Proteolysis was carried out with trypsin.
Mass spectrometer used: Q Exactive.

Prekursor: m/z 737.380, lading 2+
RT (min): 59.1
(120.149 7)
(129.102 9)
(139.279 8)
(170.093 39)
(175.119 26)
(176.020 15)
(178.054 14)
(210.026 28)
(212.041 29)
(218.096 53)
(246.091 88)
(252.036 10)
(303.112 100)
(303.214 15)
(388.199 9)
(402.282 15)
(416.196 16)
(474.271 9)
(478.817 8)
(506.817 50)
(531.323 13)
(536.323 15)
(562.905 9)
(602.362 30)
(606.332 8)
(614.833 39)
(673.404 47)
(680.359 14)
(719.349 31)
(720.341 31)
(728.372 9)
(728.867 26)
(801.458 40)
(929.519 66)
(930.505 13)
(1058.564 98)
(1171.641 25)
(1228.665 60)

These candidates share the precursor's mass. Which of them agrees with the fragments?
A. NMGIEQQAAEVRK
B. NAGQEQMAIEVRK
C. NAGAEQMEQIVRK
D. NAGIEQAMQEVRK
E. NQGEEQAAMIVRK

The answer is NMGIEQQAAEVRK, option A.

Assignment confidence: 99%
Explained peaks: y1-H2O = 129.102; a2 = 218.096; b2 = 246.091; b3 = 303.112; y2 = 303.214; a4 = 388.199; y3 = 402.282; b4 = 416.196; y4 = 531.323; y5 = 602.362; y11^2 = 614.833; y6 = 673.404; y12^2 = 680.359; p-H2O^2 = 728.372; p-NH3^2 = 728.867; y7 = 801.458; y8 = 929.519; y9 = 1058.564; y10 = 1171.641; y11 = 1228.665